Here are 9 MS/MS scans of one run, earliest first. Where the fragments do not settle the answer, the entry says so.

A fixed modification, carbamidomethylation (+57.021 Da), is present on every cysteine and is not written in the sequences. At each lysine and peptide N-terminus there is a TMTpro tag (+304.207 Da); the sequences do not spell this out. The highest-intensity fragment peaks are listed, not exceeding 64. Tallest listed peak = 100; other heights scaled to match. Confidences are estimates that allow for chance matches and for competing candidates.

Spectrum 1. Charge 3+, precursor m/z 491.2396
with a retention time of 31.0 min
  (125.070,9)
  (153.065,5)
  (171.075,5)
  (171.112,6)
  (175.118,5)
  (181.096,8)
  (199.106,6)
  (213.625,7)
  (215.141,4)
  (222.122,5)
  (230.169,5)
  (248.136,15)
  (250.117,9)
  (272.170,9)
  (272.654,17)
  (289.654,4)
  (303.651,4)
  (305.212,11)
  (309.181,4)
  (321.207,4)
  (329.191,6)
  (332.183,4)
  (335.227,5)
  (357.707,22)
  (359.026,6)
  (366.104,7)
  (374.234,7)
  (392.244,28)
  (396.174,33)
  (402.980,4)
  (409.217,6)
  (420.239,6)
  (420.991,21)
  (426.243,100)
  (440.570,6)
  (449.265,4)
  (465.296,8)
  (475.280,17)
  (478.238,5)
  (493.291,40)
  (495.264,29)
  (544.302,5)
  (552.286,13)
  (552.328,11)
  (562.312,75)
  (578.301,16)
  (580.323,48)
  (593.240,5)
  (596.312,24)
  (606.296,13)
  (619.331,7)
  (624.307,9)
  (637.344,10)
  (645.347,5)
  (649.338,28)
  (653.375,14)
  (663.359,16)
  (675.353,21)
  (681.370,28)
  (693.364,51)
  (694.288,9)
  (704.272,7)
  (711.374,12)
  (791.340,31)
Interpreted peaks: 171.11 int TP-CO | 175.12 y1 | 181.10 int TP-H2O | 199.11 int TP | 213.63 y4^2 | 248.14 y5-H3PO4^2 | 272.17 y2 | 305.21 cleaved tag | 329.19 y3 | 366.10 int PTS[Phospho] | 392.24 b1 | 396.17 y7^2 | 409.22 y4-NH3 | 426.24 y4 | 465.30 a2 | 475.28 b2-H2O | 493.29 b2 | 495.26 y5-H3PO4 | 552.33 a3 | 562.31 b3-H2O | 580.32 b3 | 593.24 y5 | 596.31 y6-H3PO4 | 653.38 a4 | 663.36 b4-H2O | 681.37 b4 | 693.36 y7-H3PO4 | 694.29 y6 | 791.34 y7
Peptide: STSTPTS[Phospho]PGPR (99%)
Molecular formula: C52[13C]7H100N15[15N]2O24P
Observed mass: 1470.697 Da

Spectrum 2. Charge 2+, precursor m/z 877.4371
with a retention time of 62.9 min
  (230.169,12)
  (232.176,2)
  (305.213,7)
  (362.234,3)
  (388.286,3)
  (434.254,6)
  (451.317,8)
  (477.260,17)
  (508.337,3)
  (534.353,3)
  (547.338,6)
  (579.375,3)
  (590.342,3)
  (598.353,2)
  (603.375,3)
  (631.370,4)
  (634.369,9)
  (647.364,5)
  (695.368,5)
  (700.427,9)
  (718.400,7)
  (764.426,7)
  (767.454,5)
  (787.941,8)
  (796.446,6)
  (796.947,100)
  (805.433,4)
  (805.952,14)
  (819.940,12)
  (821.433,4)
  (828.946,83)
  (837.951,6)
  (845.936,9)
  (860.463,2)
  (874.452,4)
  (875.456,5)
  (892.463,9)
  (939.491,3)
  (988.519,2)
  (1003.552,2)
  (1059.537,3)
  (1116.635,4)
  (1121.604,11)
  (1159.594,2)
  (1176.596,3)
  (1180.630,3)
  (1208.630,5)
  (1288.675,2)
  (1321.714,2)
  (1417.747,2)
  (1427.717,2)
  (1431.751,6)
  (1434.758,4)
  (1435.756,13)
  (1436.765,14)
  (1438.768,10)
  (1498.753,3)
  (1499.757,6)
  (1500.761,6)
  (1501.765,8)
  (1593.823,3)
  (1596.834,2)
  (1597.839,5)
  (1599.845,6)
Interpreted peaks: 305.21 cleaved tag | 362.23 b1 | 451.32 y1 | 477.26 b2 | 534.35 y2-CH4SO | 590.34 b3 | 598.35 y2 | 647.36 b4 | 718.40 b5 | 764.43 y4-H3PO4 | 805.43 b6 | 874.45 b7-H2O | 875.46 b7-H2O+i | 892.46 b7
Peptide: GDLGASSPS[Phospho]M[Oxidation]K (80%); or GDLGASS[Phospho]PSM[Oxidation]K (5%)
The fragments leave the site open.
Observed mass: 1752.860 Da

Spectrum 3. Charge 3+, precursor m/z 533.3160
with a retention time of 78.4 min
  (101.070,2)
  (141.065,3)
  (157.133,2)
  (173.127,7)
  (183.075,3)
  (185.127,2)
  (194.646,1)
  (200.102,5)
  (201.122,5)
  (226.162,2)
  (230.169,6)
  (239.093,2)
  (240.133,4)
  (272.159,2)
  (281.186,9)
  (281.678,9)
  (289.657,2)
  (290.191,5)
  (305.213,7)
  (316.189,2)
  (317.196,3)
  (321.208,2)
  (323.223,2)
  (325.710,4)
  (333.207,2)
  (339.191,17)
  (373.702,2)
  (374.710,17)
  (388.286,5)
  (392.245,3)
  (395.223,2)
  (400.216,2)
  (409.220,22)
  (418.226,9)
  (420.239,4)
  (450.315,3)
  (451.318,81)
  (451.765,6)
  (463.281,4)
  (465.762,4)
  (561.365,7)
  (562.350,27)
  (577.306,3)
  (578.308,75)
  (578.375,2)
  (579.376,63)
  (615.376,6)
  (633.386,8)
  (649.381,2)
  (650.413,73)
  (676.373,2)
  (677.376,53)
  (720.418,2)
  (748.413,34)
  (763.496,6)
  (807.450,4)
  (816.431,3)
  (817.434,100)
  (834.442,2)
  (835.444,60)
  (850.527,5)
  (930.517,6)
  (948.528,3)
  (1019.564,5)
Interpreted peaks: 101.07 imm. Q | 157.13 int IA-CO | 173.13 int SI-CO | 185.13 int IA | 200.10 int AQ | 201.12 int SI | 226.16 y1^2 | 272.16 int ASI | 281.68 y2-NH3^2 | 290.19 y2^2 | 305.21 cleaved tag | 317.20 y3-NH3^2 | 325.71 y3^2 | 392.25 b1 | 400.22 int SIAQ | 451.32 y1 | 463.28 b2 | 561.37 y2-H2O | 562.35 y2-NH3 | 578.31 b3 | 579.38 y2 | 633.39 y3-NH3 | 649.38 a4 | 650.41 y3 | 677.38 b4 | 720.42 a5 | 748.41 b5 | 763.50 y4 | 807.45 a6 | 817.43 b6-H2O | 835.44 b6 | 850.53 y5 | 930.52 b7-H2O | 948.53 b7 | 1019.56 b8
Peptide: SADVASIAQK (99%)
Molecular formula: C57[13C]14H122N14[15N]4O22
Observed mass: 1596.926 Da

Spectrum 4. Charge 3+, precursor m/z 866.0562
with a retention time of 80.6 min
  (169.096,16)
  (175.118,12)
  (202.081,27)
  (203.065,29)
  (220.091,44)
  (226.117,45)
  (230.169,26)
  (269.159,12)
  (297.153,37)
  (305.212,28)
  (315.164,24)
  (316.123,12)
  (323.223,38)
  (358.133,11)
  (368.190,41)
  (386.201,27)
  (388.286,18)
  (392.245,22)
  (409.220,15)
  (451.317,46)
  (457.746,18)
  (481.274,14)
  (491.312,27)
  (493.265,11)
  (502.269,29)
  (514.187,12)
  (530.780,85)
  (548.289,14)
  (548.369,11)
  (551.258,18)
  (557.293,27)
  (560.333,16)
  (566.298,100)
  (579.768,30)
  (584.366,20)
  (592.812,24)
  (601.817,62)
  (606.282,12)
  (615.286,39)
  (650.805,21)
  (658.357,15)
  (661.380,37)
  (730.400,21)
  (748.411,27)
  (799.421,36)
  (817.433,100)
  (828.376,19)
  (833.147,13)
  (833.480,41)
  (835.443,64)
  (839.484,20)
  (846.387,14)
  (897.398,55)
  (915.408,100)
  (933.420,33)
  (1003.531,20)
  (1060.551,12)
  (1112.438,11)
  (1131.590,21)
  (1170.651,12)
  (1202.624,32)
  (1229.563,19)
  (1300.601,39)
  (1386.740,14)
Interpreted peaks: 202.08 y2-H2O | 203.07 y2-NH3 | 220.09 y2 | 226.12 int PAG | 297.15 int PAGA | 305.21 cleaved tag | 316.12 int SNN | 368.19 int PAGAA | 392.25 b1 | 481.27 int PAGAAI | 491.31 b2 | 560.33 b3-H3PO4 | 661.38 b4-H3PO4 | 748.41 b5-H3PO4 | 828.38 b5-H2O | 835.44 b6-H3PO4 | 846.39 b5 | 915.41 b6-H2O | 933.42 b6 | 1003.53 b8-H3PO4 | 1060.55 b9-H3PO4 | 1112.44 y12 | 1131.59 b10-H3PO4 | 1202.62 b11-H3PO4 | 1229.56 b10 | 1300.60 b11 | 1386.74 b13-H3PO4
Peptide: SVS[Phospho]TSSPAGAAIASTSGASNNSSSN (90%); or SVST[Phospho]SSPAGAAIASTSGASNNSSSN (5%)
The fragments leave the site open.
Molecular formula: C93[13C]7H168N29[15N]2O47P
Observed mass: 2595.147 Da

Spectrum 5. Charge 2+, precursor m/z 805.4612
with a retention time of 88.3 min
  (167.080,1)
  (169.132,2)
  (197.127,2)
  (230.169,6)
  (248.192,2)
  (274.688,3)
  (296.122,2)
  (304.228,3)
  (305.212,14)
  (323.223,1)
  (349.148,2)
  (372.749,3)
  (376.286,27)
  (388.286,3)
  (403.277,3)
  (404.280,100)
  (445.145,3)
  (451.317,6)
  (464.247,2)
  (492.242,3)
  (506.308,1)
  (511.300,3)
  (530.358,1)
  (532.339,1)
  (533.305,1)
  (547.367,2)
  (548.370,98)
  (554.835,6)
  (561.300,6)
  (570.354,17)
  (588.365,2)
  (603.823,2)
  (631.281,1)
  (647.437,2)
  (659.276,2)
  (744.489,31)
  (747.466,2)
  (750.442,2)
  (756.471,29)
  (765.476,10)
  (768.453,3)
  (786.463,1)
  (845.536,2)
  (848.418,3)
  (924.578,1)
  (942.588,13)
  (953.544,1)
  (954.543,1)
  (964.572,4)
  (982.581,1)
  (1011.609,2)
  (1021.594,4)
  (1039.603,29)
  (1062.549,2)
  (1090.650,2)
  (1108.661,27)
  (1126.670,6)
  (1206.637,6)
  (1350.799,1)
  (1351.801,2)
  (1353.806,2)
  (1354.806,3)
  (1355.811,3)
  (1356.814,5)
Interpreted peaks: 169.13 int PV-CO | 197.13 int PV | 305.21 cleaved tag | 372.75 y4^2 | 376.29 a1 | 404.28 b1 | 451.32 y1 | 506.31 y7-H3PO4^2 | 530.36 y2-H2O | 548.37 y2 | 554.84 y8-H3PO4^2 | 570.35 b3-H3PO4 | 603.82 y8^2 | 647.44 y3 | 659.28 int PS[Phospho]PTPV | 744.49 y4 | 756.47 parent-H3PO4^2 | 768.45 b5-H3PO4 | 845.54 y5 | 848.42 b5-H2O | 924.58 y6-H2O | 942.59 y6 | 964.57 b7-H3PO4 | 1011.61 y7-H3PO4 | 1062.55 b7 | 1108.66 y8-H3PO4 | 1206.64 y8
Peptide: VPS[Phospho]PTPVPK (99%)
Molecular formula: C59[13C]14H123N12[15N]4O21P
Observed mass: 1608.908 Da

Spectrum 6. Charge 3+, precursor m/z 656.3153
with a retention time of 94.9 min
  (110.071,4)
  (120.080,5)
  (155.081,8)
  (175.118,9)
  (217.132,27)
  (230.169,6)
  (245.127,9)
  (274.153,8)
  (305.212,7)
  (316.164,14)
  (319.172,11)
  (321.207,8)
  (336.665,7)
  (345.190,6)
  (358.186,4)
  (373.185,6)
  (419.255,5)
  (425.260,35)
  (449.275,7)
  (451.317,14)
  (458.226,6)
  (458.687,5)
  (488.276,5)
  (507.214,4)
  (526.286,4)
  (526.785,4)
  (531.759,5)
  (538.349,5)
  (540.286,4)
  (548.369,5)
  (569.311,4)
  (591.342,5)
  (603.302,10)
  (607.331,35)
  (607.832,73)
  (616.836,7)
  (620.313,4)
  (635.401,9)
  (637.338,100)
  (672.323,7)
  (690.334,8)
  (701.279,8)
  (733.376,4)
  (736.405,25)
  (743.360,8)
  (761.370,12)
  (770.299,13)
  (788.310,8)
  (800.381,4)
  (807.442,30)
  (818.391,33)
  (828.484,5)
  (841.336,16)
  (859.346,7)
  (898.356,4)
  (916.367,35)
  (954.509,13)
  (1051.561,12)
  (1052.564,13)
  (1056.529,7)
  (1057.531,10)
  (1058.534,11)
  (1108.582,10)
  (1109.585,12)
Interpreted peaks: 110.07 imm. H | 120.08 imm. F | 155.08 int GP | 175.12 y1 | 217.13 int PF-CO | 245.13 int PF | 305.21 cleaved tag | 316.16 int PFA | 319.17 y5^2 | 373.19 int AGPF | 419.26 b1 | 425.26 y3 | 488.28 b2-H3PO4 | 526.29 y9^2 | 526.79 y9^2+i | 540.29 y4 | 603.30 b3-H3PO4 | 620.31 y5-NH3 | 637.34 y5 | 690.33 b4-H3PO4 | 701.28 b3 | 736.41 y6 | 761.37 b5-H3PO4 | 770.30 b4-H2O | 788.31 b4 | 807.44 y7 | 818.39 b6-H3PO4 | 841.34 b5-H2O | 859.35 b5 | 898.36 b6-H2O | 916.37 b6 | 954.51 y8 | 1051.56 y9 | 1052.56 y9+i | 1108.58 y10 | 1109.59 y10+i
Peptide: NS[Phospho]DSAGPFAVPDHLR (98%)
Molecular formula: C76[13C]7H129N22[15N]2O29P
Observed mass: 1965.924 Da

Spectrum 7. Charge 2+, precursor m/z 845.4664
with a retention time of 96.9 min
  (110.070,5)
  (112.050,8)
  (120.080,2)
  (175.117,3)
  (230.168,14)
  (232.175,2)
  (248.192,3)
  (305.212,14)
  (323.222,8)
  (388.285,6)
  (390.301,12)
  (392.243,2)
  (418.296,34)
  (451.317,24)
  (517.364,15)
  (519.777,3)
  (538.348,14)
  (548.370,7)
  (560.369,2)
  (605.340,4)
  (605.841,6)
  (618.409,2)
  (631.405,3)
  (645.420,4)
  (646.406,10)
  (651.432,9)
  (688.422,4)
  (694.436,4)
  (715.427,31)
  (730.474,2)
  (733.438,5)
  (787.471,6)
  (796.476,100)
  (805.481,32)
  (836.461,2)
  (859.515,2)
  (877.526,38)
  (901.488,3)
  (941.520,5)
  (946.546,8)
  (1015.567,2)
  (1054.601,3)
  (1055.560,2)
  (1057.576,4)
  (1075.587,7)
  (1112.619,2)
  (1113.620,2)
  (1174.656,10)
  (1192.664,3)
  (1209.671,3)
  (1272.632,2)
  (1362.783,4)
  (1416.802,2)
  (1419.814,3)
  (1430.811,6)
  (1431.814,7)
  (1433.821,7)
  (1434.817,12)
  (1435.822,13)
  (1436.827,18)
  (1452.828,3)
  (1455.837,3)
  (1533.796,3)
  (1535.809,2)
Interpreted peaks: 305.21 cleaved tag | 390.30 a1 | 418.30 b1 | 451.32 y1 | 517.36 b2 | 538.35 y2 | 618.41 a3 | 646.41 b3 | 651.43 y3 | 715.43 b4-H3PO4 | 796.48 parent-H3PO4^2 | 836.46 parent-H2O^2 | 859.52 y5-H2O | 877.53 y5 | 941.52 b6-H3PO4 | 946.55 y6-H3PO4 | 1054.60 b7-H3PO4 | 1075.59 y7-H3PO4 | 1174.66 y8-H3PO4 | 1272.63 y8
Peptide: IVES[Phospho]PELSK (99%)
Molecular formula: C60[13C]14H127N12[15N]4O25P
Observed mass: 1688.918 Da

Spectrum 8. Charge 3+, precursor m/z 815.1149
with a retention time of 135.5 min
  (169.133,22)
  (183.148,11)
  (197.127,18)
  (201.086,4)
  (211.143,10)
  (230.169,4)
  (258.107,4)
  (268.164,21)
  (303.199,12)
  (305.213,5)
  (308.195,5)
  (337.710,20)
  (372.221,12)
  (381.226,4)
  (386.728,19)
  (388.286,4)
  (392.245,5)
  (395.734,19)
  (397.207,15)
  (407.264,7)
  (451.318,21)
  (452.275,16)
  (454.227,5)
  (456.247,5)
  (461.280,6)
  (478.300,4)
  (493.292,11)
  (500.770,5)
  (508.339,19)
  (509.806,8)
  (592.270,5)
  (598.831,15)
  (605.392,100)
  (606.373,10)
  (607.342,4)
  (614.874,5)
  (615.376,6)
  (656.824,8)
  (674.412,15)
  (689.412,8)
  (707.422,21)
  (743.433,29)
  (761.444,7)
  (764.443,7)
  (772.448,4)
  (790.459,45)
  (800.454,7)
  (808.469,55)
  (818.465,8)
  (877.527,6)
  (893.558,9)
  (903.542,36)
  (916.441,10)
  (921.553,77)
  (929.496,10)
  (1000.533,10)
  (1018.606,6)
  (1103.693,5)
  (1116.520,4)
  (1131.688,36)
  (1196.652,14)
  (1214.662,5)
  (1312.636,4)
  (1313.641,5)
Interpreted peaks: 169.13 int PV-CO | 183.15 int LP-CO | 197.13 int PV | 201.09 int AE | 211.14 int LP | 258.11 int AEG | 268.16 int PVA | 303.20 y3^2 | 305.21 cleaved tag | 308.20 int PLP | 337.71 y4-H3PO4^2 | 381.23 y5-H3PO4^2 | 392.25 b1 | 397.21 int PVAE | 407.26 int PLPV | 451.32 y1 | 454.23 int PVAEG | 478.30 int PLPVA | 493.29 b2 | 508.34 y2 | 605.39 y3 | 606.37 b3 | 607.34 int PLPVAE | 656.82 y10^2 | 674.41 y4-H3PO4 | 689.41 b4-H2O | 707.42 b4 | 761.44 y5-H3PO4 | 790.46 b5-H2O | 808.47 b5 | 818.47 y6-H3PO4 | 893.56 a6 | 903.54 b6-H2O | 916.44 y6 | 921.55 b6 | 1018.61 b7 | 1103.69 a8 | 1116.52 y8 | 1131.69 b8 | 1214.66 y10-H3PO4 | 1312.64 y10 | 1313.64 y10+i
Peptide: STLTTLPLPVAEGSS[Phospho]PGK (98%)
Molecular formula: C93[13C]14H182N21[15N]4O36P
Observed mass: 2442.323 Da

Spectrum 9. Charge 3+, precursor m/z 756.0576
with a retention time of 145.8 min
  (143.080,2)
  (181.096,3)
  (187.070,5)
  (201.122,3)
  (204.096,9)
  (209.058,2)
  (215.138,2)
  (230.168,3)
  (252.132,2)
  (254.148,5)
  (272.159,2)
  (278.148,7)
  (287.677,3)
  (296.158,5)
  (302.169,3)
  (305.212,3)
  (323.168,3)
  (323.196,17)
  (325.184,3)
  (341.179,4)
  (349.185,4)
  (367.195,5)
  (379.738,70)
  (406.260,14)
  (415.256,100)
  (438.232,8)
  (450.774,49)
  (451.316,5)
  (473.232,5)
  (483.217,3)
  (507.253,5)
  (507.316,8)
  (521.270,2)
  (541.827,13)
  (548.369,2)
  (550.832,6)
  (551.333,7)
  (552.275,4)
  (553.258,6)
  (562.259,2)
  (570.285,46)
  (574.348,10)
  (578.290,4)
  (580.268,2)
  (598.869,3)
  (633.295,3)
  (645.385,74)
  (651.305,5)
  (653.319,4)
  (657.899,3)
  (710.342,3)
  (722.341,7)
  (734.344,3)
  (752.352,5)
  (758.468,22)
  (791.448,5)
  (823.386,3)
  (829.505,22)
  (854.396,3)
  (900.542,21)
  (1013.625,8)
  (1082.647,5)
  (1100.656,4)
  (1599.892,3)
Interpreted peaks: 187.07 y2-NH3 | 204.10 y2 | 254.15 int ALS-H2O | 272.16 int ALS | 278.15 int PPT-H2O | 296.16 int PPT | 302.17 int SLT | 305.21 cleaved tag | 341.18 int PTAA | 367.20 int PPTA | 406.26 b1 | 438.23 int PPTAA | 473.23 y5 | 552.28 y6-H2O | 553.26 y6-NH3 | 570.29 y6 | 574.35 b3 | 645.39 b4 | 653.32 y7-H3PO4 | 710.34 y8-H3PO4 | 758.47 b5 | 829.51 b6 | 854.40 y10-H3PO4 | 900.54 b7 | 1013.63 b8 | 1082.65 b9-H2O | 1100.66 b9
Peptide: TPAALAALSLTGSGT[Phospho]PPTAAN (80%); or TPAALAALSLTGS[Phospho]GTPPTAAN (15%)
The fragments leave the site open.
Observed mass: 2265.151 Da

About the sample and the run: Sample conditions: fraction: 6. The protease used was trypsin. The peptide ions were fragmented by HCD.